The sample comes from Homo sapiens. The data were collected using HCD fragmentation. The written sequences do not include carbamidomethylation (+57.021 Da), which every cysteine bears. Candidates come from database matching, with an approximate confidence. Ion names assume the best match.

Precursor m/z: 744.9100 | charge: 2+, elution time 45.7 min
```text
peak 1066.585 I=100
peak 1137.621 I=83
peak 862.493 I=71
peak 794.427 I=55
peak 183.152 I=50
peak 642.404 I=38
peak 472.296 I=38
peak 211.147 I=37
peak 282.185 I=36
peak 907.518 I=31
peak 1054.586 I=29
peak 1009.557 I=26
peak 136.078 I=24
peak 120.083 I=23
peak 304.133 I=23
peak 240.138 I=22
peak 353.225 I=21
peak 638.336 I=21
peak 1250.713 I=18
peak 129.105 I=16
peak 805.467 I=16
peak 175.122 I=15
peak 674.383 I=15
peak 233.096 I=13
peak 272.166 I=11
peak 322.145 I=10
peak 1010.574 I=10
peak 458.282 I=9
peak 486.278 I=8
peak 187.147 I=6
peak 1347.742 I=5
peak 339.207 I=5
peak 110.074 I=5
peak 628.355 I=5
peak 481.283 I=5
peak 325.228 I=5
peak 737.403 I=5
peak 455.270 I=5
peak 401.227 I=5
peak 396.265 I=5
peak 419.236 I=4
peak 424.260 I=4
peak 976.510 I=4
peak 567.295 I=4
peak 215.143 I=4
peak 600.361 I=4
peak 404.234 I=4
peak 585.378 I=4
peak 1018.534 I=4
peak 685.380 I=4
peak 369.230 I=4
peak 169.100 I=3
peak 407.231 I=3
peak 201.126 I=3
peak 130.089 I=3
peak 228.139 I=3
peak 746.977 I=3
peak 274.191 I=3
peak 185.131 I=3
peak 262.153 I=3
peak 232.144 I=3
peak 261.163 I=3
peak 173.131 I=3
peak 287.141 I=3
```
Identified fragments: y1 +R at 175.122; y2 +S at 262.153; y4 +PI at 472.296; y5 +L at 585.378; y6 +G at 642.404; y7 +Y at 805.467; y8 +G at 862.493; y9 +F at 1009.557; y10 +G at 1066.585; y11 +A at 1137.621; y12 +L at 1250.713; y13 +P at 1347.742; y13^2 at 674.383; y4-NH3 at 455.270; a2 at 211.147; int IS-CO at 173.131; int LA at 185.131; int IS at 201.126; int PLA at 282.185; int PLAG at 339.207; int PLAGF at 486.278; immonium F at 120.083; immonium Y at 136.078
Matches:
1. [Acetyl]-VPLAGFGYGLPISR: 90%
Modifications: acetylation on the N-terminus; Formula: C71H109N17O18; Theoretical neutral mass: 1487.8137 Da; Protein match: [Pyruvate dehydrogenase (acetyl-transferring)] kinase isozyme 1, mitochondrial (PDK1, Q15118); Measured neutral mass: 1487.805 Da; Order not fixed by the main ion series: P11-I12